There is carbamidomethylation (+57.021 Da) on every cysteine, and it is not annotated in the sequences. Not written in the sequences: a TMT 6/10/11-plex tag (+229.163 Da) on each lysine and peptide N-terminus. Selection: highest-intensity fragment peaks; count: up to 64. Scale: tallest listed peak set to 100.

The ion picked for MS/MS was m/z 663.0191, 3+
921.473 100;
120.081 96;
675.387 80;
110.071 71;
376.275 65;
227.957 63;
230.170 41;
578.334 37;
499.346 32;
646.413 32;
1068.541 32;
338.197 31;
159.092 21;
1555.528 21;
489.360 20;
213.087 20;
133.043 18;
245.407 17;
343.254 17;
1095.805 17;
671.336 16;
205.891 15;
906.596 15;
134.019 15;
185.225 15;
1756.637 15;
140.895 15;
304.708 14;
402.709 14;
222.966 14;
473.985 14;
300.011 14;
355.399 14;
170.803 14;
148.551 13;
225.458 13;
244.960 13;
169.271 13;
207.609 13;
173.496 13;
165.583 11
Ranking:
* VLGFCDFMLPSDK (secure)
Intensity explained: 50%
Bonds covered: 7 of 12
Precursor neutral mass: 1986.035 Da
Residues whose order the peaks leave open: V1-G3, C5-D6, M8-L9, S11-D12
Fragment annotation: [(921.473, "b6"), (120.081, "F immonium"), (675.387, "y4"), (376.275, "y1"), (230.170, "intact tag"), (578.334, "y3"), (499.346, "b3"), (646.413, "b4"), (1068.541, "b7"), (338.197, "y4++"), (133.043, "C(cam) immonium")]

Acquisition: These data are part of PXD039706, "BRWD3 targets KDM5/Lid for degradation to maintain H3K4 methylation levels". Sample: Drosophila melanogaster. Enzyme: trypsin. Fragmentation by HCD; spectra measured on Orbitrap Fusion.